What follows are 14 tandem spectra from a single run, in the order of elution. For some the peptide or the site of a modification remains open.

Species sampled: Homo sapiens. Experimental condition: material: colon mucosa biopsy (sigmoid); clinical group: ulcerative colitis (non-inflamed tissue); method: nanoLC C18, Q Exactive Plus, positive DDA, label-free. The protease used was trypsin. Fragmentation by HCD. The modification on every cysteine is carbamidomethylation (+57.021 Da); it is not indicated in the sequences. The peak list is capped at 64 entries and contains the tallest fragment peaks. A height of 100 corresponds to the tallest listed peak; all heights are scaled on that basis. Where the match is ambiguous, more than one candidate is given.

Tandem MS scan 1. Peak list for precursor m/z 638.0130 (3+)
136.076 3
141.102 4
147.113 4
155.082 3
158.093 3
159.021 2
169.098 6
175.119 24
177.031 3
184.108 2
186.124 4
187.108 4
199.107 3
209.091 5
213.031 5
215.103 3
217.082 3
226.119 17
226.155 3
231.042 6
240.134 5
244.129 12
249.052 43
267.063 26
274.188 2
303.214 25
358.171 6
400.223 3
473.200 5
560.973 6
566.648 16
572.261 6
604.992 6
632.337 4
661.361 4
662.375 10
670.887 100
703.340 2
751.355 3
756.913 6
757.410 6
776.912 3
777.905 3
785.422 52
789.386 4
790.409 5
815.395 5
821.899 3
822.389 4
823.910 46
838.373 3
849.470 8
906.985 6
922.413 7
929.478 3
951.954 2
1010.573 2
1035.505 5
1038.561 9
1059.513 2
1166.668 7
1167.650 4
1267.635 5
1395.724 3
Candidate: VDKGGDPALIRETQEKR (99%)
Precursor mass error: -0.1 ppm | Bonds covered: 9 of 16 | Protein's organism: Homo sapiens | Residues the ladder does not order: G5-D6, P7-R11, T13-E15
Fragment matches: y1 175.119, y2 303.214, y5 661.361, y6 790.409, y11++ 670.887, y13++ 756.913, y14++ 785.422, y15++ 849.470, y15+++ 566.648, y16++ 906.985, y16+++ 604.992, b2 215.103, b4 400.223, y1-NH3 158.093, y7-NH3 929.478, y11-NH3++ 662.375, y14-NH3++ 776.912, a2 187.108, parent-NH3+++ 632.337, internal PA-CO 141.102, internal PA 169.098, internal KG 186.124, internal DK 244.129, internal DKGG 358.171, y13++ isotope 757.410

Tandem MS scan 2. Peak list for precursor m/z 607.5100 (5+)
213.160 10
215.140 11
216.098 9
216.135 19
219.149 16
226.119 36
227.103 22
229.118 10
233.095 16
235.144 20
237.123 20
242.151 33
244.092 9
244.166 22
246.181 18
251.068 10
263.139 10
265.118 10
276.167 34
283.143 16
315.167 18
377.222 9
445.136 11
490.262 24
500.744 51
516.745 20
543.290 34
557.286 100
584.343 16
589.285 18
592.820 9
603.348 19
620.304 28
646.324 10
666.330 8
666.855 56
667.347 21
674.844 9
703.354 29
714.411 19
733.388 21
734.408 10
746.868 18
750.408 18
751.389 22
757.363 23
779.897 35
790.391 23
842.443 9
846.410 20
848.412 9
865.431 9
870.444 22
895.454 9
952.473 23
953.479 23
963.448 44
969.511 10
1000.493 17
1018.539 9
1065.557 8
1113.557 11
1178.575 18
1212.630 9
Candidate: DKGTGREQQIVIQ[Deamidated]SSGGLSKDDIENMVK (80%); or DKGTGREQQIVIQSSGGLSKDDIENMVK as its M+1 isotope (20%)
Deamidation and a 13C precursor both add about 1 Da.
Protein's organism: Homo sapiens
Fragment matches for the first candidate: y2 246.181, y3 377.222, y5 620.304, y6 733.388, y7 848.412, y8 963.448, y10 1178.575, y11++ 646.324, y12++ 674.844, y13++ 703.354, y14++ 746.868, y15++ 790.391, b9 1000.493, b9++ 500.744, b10 1113.557, b10++ 557.286, b11 1212.630, y12-NH3++ 666.330, y16-NH3++ 846.410, y18-NH3++ 952.473, b2-H2O 226.119, b2-NH3 227.103, b3-H2O 283.143, a2 216.135, internal IV 213.160, internal GTG 216.098, internal DI 229.118, internal QI 242.151, internal EN 244.092, internal SGGL 315.167

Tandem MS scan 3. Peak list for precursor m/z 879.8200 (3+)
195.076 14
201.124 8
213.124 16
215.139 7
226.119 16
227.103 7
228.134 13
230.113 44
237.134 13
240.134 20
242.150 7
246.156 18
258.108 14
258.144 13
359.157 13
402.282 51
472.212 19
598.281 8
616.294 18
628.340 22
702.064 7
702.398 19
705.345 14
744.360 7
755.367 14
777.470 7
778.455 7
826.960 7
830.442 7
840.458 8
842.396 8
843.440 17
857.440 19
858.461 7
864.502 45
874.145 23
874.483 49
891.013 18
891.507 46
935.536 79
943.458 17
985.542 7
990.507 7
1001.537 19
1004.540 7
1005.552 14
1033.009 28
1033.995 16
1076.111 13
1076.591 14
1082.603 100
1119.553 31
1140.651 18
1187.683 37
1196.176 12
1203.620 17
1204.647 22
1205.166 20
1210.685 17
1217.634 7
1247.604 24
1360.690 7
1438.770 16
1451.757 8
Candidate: TQEKEQIKTLNNKFASFIDKVR (99%)
Precursor mass error: +3.6 ppm | Bonds covered: 15 of 21 | Protein's organism: Homo sapiens | Residues the ladder does not order: T1-Q2, T9-L10, I18-D19, K20-R22
Fragment matches: y3 402.282, y6 777.470, y7 864.502, y8 935.536, y9 1082.603, y10 1210.685, y12 1438.770, y14++ 826.960, y15++ 891.013, y18++ 1076.111, y20++ 1204.647, b2 230.113, b3 359.157, b5 616.294, b6 744.360, b7 857.440, b8 985.542, b17++ 1004.540, y20-NH3++ 1196.176, b5-H2O 598.281, b14-NH3++ 843.440, parent-NH3+++ 874.145, internal TL 215.139, internal LN 228.134, internal EK-H2O 240.134, internal QI 242.150, internal QE 258.108, internal EK 258.144, parent-NH3+++ isotope 874.483

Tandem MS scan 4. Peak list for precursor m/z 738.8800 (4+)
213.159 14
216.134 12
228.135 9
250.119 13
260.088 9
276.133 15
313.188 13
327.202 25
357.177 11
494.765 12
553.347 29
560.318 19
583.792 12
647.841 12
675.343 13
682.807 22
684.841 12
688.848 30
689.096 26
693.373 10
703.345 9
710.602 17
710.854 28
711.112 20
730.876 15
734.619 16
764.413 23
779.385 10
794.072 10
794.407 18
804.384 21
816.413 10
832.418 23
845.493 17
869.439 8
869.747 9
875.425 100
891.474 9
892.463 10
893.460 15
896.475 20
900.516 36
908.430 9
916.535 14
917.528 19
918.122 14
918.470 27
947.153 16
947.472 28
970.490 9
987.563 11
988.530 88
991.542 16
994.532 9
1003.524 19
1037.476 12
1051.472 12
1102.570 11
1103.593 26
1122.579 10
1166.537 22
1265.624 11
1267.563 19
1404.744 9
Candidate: LSKEDIERMVQEAEKYKAEDEKQR (90%)
Precursor mass error: +8.5 ppm | Bonds covered: 12 of 23 | Protein's organism: Homo sapiens | Residues the ladder does not order: K3-E4, I6-M9, V10-E14, E21-R24
Fragment matches: y4 560.318, y5 675.343, y6 804.384, y7 875.425, y8 1003.524, y9++ 583.792, y10++ 647.841, y19+++ 794.072, y20+++ 832.418, y22+++ 918.122, y22++++ 688.848, y23+++ 947.153, y23++++ 710.602, b9 1102.570, y11-H2O++ 703.345, parent-NH3++++ 734.619, internal VQE 357.177, y22++++ isotope 689.096, y23++++ isotope 710.854, y19+++ isotope 794.407

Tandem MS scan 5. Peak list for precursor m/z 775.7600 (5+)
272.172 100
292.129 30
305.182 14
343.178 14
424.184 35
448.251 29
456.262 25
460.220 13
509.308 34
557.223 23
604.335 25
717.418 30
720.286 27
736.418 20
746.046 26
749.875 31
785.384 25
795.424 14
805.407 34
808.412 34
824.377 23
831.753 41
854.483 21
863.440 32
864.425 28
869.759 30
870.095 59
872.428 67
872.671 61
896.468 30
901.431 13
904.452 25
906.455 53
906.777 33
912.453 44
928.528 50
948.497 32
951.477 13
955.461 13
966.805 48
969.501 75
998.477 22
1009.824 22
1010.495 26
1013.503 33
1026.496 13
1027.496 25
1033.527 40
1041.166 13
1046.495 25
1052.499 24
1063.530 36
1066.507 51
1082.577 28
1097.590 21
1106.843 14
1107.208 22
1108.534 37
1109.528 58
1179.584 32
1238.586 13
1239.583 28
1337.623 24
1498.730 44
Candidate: GESDPAYQQYQDAANNLREDYKFHHTFSTEIAK as its M+1 isotope (20%); or GESDPAYQQYQDAAN[Deamidated]NLREDYKFHHTFSTEIAK (15%); or GESDPAYQQYQDAANN[Deamidated]LREDYKFHHTFSTEIAK (15%); or GESDPAYQQYQ[Deamidated]DAANNLREDYKFHHTFSTEIAK (15%); or something unlisted (35%)
Fragment matches for the first candidate: y7 795.424, y8 896.468, y9 1033.527, y18+++ 746.046, y22+++ 869.759, y23+++ 912.453, y24+++ 966.805, b6 557.223, b7 720.286, y22+++ isotope 870.095

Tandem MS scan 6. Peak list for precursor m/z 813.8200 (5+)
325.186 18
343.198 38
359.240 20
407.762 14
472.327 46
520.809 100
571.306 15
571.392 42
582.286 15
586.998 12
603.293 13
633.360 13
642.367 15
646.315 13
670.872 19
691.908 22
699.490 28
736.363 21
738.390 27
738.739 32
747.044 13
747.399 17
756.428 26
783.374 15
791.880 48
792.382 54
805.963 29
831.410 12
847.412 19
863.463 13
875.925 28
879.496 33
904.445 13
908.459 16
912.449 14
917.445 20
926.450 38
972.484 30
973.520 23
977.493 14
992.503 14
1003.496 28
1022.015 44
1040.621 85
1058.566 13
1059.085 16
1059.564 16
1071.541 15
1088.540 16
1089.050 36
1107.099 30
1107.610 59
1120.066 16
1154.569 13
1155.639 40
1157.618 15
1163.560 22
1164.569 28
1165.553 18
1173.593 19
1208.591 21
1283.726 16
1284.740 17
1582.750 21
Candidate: TQLYDKQREEYQPATPGLGMFVEVKDPEDKVILAR as its M+1 isotope (90%)
Bonds covered: 21 of 34 | Protein's organism: Homo sapiens | Residues the ladder does not order: T1-L3, Y4-E10, Y11-Q12, P13-A14, P27-E28, L33-R35
Fragment matches: y3 359.240, y4 472.327, y5 571.392, y6 699.490, y7++ 407.762, y9 1040.621, y9++ 520.809, y10 1155.639, y11 1283.726, y11++ 642.367, y12++ 691.908, y13++ 756.428, y14++ 805.963, y15++ 879.496, y17++ 973.520, y19++ 1058.566, y20++ 1107.099, y21++ 1157.618, b3 343.198, b10++ 646.315, b12 1582.750, b12++ 791.880, b14++ 875.925, b15++ 926.450, b17++ 1003.496, b19++ 1088.540, y11-H2O++ 633.360, b3-H2O 325.186, b12-NH3++ 783.374, b13-H2O++ 831.410, b15-H2O++ 917.445, internal PGLGMF 603.293, b12++ isotope 792.382, b19++ isotope 1089.050, y11 isotope 1284.740

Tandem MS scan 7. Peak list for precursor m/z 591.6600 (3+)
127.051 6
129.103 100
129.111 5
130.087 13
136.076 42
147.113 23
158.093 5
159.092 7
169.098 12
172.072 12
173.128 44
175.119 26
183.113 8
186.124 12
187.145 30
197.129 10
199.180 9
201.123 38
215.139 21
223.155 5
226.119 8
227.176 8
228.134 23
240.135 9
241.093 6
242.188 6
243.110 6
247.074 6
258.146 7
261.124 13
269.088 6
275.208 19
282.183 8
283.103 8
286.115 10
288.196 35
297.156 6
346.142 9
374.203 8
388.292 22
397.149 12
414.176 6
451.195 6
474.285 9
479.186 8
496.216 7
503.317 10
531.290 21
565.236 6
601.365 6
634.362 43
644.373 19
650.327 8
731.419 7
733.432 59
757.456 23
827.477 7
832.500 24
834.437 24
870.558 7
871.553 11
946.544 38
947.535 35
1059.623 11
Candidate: GGGNQVSLLNVVMDLKK as its M+1 isotope (55%); or GGGNQ[Deamidated]VSLLNVVMDLKK (20%); or GGGNQVSLLN[Deamidated]VVMDLKK (10%); or something unlisted (15%)
Protein's organism: Homo sapiens
Fragment matches for the first candidate: y1 147.113, y2 275.208, y3 388.292, y4 503.317, y5 634.362, y6 733.432, y7 832.500, y8 946.544, y9 1059.623, b3 172.072, b4 286.115, b5 414.176, y1-H2O 129.103, y1-NH3 130.087, b4-NH3 269.088, b5-NH3 397.149, b6-NH3 496.216, internal VMD 346.142

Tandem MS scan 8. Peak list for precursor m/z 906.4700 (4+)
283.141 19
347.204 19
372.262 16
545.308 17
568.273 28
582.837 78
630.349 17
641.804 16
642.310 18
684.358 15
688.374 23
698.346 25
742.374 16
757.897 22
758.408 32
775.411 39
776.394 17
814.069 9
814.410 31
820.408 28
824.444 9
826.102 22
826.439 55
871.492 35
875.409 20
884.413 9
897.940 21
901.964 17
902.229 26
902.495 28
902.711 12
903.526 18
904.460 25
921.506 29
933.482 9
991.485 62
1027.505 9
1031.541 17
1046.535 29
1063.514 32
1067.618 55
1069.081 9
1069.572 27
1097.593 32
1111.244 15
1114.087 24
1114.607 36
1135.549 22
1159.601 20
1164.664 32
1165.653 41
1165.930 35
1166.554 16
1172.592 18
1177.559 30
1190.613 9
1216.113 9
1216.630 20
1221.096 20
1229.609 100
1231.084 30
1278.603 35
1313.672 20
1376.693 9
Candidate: KYEGGRELSDFISYLQREATNPPVIQEEKPK as its M+1 isotope (90%)
Bonds covered: 12 of 30 | Protein's organism: Homo sapiens | Residues the ladder does not order: K1-E7, S9-D10, S13-T20, P23-V24, K29-K31
Fragment matches: y3 372.262, y5 630.349, y6 758.408, y7 871.492, y9 1067.618, y10 1164.664, y10++ 582.837, y19++ 1114.087, b7 820.408, b8 933.482, b10 1135.549, b10++ 568.273, b11++ 641.804, b12++ 698.346, b20++ 1172.592, b21++ 1229.609, b21-NH3++ 1221.096, parent-NH3++++ 901.964, b11++ isotope 642.310

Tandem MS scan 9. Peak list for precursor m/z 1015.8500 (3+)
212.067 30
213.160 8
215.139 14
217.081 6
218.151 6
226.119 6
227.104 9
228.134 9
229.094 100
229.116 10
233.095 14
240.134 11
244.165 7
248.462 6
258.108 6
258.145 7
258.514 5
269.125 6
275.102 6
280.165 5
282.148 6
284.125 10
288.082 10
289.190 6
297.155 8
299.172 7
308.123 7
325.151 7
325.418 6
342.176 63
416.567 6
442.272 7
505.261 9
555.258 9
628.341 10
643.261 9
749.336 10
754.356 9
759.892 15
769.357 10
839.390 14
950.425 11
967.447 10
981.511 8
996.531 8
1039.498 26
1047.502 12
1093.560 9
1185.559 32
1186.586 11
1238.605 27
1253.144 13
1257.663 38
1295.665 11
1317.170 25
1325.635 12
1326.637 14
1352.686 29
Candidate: NNLAGAEELFARKFN[Deamidated]ALFAQGNYSEAAK (80%); or NNLAGAEELFARKFNALFAQGNYSEAAK as its M+1 isotope (10%)
Deamidation and a 13C precursor both add about 1 Da.
Protein's organism: Homo sapiens
Fragment matches for the first candidate: y2 218.151, y3 289.190, y5 505.261, y8 839.390, y9 967.447, y11 1185.559, y22++ 1253.144, y24++ 1317.170, y25++ 1352.686, b2 229.094, b3 342.176, y9-NH3 950.425, b2-NH3 212.067, b3-NH3 325.151, internal SE 217.081, internal NL 228.134, internal GAE 258.108, internal NLA 299.172

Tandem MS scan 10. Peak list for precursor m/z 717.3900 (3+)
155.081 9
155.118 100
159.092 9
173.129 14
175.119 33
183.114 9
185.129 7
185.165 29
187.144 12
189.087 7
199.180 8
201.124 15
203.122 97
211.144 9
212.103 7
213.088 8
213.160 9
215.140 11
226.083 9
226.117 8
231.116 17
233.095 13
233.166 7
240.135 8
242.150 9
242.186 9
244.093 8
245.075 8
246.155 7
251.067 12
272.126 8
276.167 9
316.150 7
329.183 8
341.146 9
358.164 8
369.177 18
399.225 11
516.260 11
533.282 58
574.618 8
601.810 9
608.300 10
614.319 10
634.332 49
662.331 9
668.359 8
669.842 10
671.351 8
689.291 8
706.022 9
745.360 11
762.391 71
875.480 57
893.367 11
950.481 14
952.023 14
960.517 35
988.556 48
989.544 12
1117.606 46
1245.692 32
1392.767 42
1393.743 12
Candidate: VMEN[Deamidated]GLLFKELLQTPNFR (50%); or VMENGLLFKELLQTPNFR as its M+1 isotope (40%)
Deamidation and a 13C precursor both add about 1 Da.
Protein's organism: Homo sapiens
Fragment matches for the first candidate: y1 175.119, y4 533.282, y5 634.332, y6 762.391, y7 875.480, y8 988.556, y9 1117.606, y10 1245.692, y11 1392.767, y16++ 960.517, b2 231.116, y4-NH3 516.260, y6-NH3 745.360, a2 203.122, internal PN 212.103, internal LQ 242.150, internal EN[Deamidated] 245.075, internal N[Deamidated]GLL 399.225

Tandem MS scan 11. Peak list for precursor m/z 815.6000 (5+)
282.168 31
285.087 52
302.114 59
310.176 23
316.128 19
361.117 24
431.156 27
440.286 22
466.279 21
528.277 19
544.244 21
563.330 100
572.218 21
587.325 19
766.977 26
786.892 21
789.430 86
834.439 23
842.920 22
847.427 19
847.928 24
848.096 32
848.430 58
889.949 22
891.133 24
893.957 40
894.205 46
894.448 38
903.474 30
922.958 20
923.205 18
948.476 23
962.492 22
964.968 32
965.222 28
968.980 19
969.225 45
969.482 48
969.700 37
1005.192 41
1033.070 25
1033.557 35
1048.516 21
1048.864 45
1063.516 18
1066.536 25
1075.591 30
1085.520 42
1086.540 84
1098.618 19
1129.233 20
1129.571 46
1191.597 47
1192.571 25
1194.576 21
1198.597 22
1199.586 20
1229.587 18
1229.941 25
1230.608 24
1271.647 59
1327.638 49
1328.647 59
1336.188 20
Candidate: TVWDWELMN[Deamidated]DIKPIWQRPSKEVEEDEYKAFYK (50%); or TVWDWELMNDIKPIWQRPSKEVEEDEYKAFYK as its M+1 isotope (30%); or TVWDWELMNDIKPIWQ[Deamidated]RPSKEVEEDEYKAFYK (5%)
Protein's organism: Homo sapiens
Fragment matches for the first candidate: y2 310.176, y4 528.277, y7 948.476, y8 1063.516, y9 1192.571, y20++ 1271.647, y20+++ 848.096, y24+++ 1005.192, y25+++ 1048.864, y26+++ 1086.540, y27+++ 1129.571, y28+++ 1191.597, y29+++ 1229.941, b15++ 964.968, b21++ 1327.638, internal DWE 431.156, internal DWEL 544.244, y20+++ isotope 848.430

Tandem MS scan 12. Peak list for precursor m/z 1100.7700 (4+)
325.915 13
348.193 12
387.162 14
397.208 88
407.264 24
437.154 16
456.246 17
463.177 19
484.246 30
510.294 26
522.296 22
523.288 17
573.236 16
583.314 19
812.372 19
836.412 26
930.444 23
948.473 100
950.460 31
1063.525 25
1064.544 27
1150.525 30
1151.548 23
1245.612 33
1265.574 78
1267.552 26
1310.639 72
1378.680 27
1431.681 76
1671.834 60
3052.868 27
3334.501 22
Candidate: GFYPSDIAVEWESNGQPENNYKTTPPVLDSDGSFFLYSK as its M+1 isotope (30%); or GFYPSDIAVEWESNGQPEN[Deamidated]NYKTTPPVLDSDGSFFLYSK (10%); or GFYPSDIAVEWESNGQPENN[Deamidated]YKTTPPVLDSDGSFFLYSK (10%); or GFYPSDIAVEWESN[Deamidated]GQPENNYKTTPPVLDSDGSFFLYSK (5%); or something unlisted (45%)
Fragment matches for the first candidate: y3 397.208, y4 510.294, y8 948.473, y9 1063.525, y10 1150.525, y15 1671.834, y15++ 836.412, b9 950.460, b11 1265.574, internal SNGQ 387.162, internal PPVL 407.264

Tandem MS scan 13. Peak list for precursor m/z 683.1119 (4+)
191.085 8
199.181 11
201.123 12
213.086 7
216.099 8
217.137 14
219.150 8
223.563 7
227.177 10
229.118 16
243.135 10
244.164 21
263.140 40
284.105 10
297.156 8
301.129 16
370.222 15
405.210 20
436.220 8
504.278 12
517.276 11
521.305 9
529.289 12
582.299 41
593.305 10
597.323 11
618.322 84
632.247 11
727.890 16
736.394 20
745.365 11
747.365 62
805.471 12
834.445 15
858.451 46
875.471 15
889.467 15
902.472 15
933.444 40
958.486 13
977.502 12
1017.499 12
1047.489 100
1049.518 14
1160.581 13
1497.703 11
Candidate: NVRPDYLKAIWNVINWENVTER (99%)
Precursor mass error: +3.6 ppm | Bonds covered: 12 of 21 | Protein's organism: Homo sapiens | Residues the ladder does not order: N1-R3, P4-D5, K8-A9, I10-V13, T20-R22
Fragment matches: y3 405.210, y4 504.278, y5 618.322, y6 747.365, y7 933.444, y8 1047.489, y9 1160.581, b3 370.222, b5 582.299, b6 745.365, b7 858.451, b9++ 529.289, internal VT 201.123, internal PD 213.086, internal WN 301.129

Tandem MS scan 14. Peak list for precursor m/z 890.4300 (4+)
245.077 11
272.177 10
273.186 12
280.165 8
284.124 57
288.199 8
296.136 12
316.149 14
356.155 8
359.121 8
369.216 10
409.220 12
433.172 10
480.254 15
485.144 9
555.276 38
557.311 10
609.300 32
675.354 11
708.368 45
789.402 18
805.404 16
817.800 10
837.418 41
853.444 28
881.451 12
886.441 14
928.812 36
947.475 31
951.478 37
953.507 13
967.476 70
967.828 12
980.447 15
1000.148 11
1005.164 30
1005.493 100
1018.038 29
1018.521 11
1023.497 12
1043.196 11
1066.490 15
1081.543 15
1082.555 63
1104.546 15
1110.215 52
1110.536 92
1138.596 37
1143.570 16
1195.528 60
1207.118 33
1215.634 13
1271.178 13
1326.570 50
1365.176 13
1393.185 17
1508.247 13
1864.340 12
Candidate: MVSDINN[Deamidated]GWQHLEQAEKGYEEWLLNEIRR (50%); or MVSDINNGWQ[Deamidated]HLEQAEKGYEEWLLNEIRR (10%); or MVSDINNGWQHLEQ[Deamidated]AEKGYEEWLLNEIRR (10%); or MVSDIN[Deamidated]NGWQHLEQAEKGYEEWLLNEIRR (10%); or something unlisted (20%)
Positional isomers that this scan does not fully resolve.
Protein's organism: Homo sapiens
Fragment matches for the first candidate: y12++ 789.402, y13++ 853.444, y15++ 953.507, y18++ 1138.596, y19++ 1207.118, y20++ 1271.178, y22+++ 928.812, y24+++ 1005.164, y27+++ 1110.215, b4 433.172, y24+++ isotope 1005.493